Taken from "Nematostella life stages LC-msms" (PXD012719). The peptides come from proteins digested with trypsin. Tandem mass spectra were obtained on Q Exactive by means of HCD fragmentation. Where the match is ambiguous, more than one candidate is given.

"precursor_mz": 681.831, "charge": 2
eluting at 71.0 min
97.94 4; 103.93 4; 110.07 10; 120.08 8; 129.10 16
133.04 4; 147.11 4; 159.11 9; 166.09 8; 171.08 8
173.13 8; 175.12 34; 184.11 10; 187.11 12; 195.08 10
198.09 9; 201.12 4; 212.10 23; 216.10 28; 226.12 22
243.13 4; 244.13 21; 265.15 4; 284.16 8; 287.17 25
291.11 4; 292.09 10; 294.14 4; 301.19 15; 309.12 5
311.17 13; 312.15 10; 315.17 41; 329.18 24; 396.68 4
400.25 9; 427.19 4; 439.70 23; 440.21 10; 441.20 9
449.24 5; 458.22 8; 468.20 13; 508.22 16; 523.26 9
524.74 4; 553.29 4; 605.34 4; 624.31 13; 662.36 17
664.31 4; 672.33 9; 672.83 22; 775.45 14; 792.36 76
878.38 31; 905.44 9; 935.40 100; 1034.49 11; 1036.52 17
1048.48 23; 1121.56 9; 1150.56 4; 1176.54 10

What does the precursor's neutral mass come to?
(m/z − 1.00728) × 2 = 1361.647 Da.

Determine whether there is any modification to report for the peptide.
Yes, it is modified: carbamidomethylation on C8.

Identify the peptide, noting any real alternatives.
VSGAIGPC(+57.02)ISMDR
Posterior probability: 0.99

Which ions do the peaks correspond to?
935.40: y8; 315.17: b4; 175.12: y1; 878.38: y7; 216.10: internal-SGA; 287.17: a4; 329.18: internal-SGAI; 439.70: y7++; 1048.48: y9; 226.12: b3-H2O; 244.13: b3; 508.22: y4; 468.20: y8++; 187.11: b2; 1176.54: y11; 198.09: internal-SGA-H2O; 159.11: a2; 173.13: internal-IS-CO; 133.04: immonium C(cam); 524.74: y9++; 201.12: internal-IS

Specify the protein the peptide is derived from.
Protein transport protein SEC23 (NEMVEDRAFT_v1g187740, A7SB00), residues 420 to 432.

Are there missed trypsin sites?
Missed cleavages: none.

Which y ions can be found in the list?
y1, y4, y7, y8, y9 and y11.

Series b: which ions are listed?
b2, b3 and b4.